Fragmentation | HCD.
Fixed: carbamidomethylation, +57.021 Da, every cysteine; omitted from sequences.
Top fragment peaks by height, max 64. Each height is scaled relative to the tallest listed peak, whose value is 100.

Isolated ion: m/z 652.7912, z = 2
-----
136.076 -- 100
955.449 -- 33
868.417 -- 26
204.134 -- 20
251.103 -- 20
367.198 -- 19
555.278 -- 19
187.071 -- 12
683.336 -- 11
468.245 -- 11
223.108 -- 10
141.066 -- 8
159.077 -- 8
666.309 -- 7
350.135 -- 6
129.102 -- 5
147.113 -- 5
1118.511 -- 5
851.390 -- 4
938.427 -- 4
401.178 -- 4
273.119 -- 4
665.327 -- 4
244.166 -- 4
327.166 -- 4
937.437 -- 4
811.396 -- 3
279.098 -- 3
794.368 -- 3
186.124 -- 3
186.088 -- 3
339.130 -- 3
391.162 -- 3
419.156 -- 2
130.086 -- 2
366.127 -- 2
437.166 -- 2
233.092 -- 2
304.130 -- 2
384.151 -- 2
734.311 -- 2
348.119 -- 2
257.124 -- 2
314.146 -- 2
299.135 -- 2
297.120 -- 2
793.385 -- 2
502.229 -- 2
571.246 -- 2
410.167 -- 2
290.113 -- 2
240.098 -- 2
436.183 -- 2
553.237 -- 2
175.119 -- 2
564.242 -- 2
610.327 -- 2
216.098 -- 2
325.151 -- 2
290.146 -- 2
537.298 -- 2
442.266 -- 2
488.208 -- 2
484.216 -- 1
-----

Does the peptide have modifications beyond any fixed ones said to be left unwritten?
Negative.

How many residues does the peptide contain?
12 residues in total.

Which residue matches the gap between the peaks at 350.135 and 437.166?
The peaks are 87.031 apart, matching serine (S) with residue mass 87.032.

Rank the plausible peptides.
ADYSGQQSTYGK
Est. probability: 99%
Close rivals: none

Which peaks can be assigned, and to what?
y1 = 147.113, y2 = 204.134, y3 = 367.198, y4 = 468.245, y5 = 555.278, y6 = 683.336, y7 = 811.396, y8 = 868.417, y9 = 955.449, y10 = 1118.511, b2 = 187.071, b3 = 350.135, b4 = 437.166, y1-H2O = 129.102, y1-NH3 = 130.086, y2-H2O = 186.124, y6-H2O = 665.327, y6-NH3 = 666.309, y7-H2O = 793.385, y7-NH3 = 794.368, y8-NH3 = 851.390, y9-H2O = 937.437, y9-NH3 = 938.427, b4-H2O = 419.156, a2 = 159.077, int. GQ = 186.088, int. QS = 216.098, int. YS-CO = 223.108, int. YS-H2O = 233.092, int. YS = 251.103, int. QQ = 257.124, int. SGQ = 273.119, int. DY = 279.098, int. GQQ = 314.146, int. DYS-H2O = 348.119, int. DYS = 366.127, int. SGQQ = 401.178, int. YSGQ = 436.183, Imm-Y = 136.076

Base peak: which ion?
m/z: 136.076 | Ion: Imm-Y | Description: the immonium ion of tyrosine

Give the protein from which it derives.
Heterogeneous nuclear ribonucleoprotein D-like (HNRNPDL, O14979), residues 394 to 405.